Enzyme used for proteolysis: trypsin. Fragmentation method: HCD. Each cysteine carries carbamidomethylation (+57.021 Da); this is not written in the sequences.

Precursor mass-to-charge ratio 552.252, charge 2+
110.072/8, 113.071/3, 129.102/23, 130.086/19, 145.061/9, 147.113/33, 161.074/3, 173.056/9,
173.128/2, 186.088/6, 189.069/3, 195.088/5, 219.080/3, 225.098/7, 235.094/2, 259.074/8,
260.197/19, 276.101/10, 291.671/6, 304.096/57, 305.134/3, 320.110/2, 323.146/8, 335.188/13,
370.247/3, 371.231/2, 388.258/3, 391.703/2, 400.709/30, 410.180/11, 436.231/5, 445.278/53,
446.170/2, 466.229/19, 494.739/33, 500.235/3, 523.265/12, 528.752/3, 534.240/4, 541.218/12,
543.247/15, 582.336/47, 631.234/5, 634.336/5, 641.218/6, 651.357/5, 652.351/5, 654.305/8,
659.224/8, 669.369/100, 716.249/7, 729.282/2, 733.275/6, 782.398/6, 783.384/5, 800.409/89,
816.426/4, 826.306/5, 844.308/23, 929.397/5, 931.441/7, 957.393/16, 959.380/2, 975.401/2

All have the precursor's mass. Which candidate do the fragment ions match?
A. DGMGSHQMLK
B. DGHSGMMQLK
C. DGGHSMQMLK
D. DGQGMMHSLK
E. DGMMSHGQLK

Option E, DGMMSHGQLK. b and y ions matched: 11 for A, 10 for B, 8 for C, 8 for D and 19 for E.

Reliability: confident
Matched peaks:
Imm-H 110.072
y1-18 129.102
y1-17 130.086
a2 145.061
y1 147.113
int GM-28 161.074
b2 173.056
int GQ 186.088
int GM 189.069
int HG 195.088
int MS 219.080
int SH 225.098
y2 260.197
a3 276.101
y5^2+ 291.671
b3 304.096
int GMM 320.110
int HGQ 323.146
y6^2+ 335.188
y3-18 370.247
y3-17 371.231
y3 388.258
y7-18^2+ 391.703
y7^2+ 400.709
int SHGQ 410.180
int HGQL 436.231
y4 445.278
y8^2+ 466.229
y9^2+ 494.739
parent-18^2+ 543.247
y5 582.336
a6 631.234
b6-18 641.218
y6-18 651.357
b6 659.224
y6 669.369
b7 716.249
y7-18 782.398
y7-17 783.384
y7 800.409
b8 844.308
a9 929.397
y8 931.441
b9 957.393